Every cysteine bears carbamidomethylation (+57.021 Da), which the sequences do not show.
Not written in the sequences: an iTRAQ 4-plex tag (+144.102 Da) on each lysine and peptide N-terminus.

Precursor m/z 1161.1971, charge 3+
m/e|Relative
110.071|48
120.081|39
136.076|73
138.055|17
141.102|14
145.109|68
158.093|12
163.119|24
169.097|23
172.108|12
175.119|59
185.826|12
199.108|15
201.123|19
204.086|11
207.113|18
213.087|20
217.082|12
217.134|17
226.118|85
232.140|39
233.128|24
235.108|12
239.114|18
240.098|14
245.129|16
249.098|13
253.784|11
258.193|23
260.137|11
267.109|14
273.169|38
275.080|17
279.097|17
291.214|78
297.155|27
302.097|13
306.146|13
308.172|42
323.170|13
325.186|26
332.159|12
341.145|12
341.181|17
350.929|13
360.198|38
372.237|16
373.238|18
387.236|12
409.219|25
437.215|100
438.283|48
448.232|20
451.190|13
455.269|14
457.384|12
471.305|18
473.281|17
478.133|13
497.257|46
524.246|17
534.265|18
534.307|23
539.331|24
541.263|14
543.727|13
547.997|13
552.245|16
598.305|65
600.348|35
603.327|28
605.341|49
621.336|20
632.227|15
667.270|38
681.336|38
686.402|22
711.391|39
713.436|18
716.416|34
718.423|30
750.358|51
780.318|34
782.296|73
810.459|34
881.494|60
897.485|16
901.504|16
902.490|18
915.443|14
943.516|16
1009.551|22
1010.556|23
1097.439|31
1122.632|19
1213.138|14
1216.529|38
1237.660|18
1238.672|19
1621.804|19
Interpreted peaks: {"b2": 437.215, "imm. Y": 136.076, "tag ion": 145.109, "y5": 598.305, "y8": 881.494, "y1": 175.119, "b5-H2O": 750.358, "imm. H": 110.071, "y4": 497.257, "b1": 308.172, "y2": 232.140, "imm. F": 120.081, "y6": 711.391, "y3": 360.198, "b9": 1216.529, "b4": 681.336, "y7": 810.459, "a2": 409.219, "y9 13C": 1010.556, "y9": 1009.551, "y10": 1122.632, "y11 13C": 1238.672, "y11": 1237.660, "b3": 534.265, "b6": 915.443, "internal ADD": 302.097, "internal SFA": 306.146, "internal PFS": 332.159, "y1-NH3": 158.093}
Shortlist:
1. YEPFSFADDIGSNNCGYYDLQAVLTHQGR (confidence 99%)
Modifications: only the fixed ones; Elemental formula: C151[13C]3H221N40[15N]O50S; Intensity explained: 41%; Taxon: Mus musculus; Neutral mass: 3480.569 Da; Order taken from the database: S5-F6, A7-D9, I10-Y18

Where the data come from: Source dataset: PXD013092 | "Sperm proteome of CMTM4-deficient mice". Sample origin: Mus musculus. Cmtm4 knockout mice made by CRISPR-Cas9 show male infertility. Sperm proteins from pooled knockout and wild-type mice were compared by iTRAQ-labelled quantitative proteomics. enzyme=trypsin. Instrument = Q Exactive.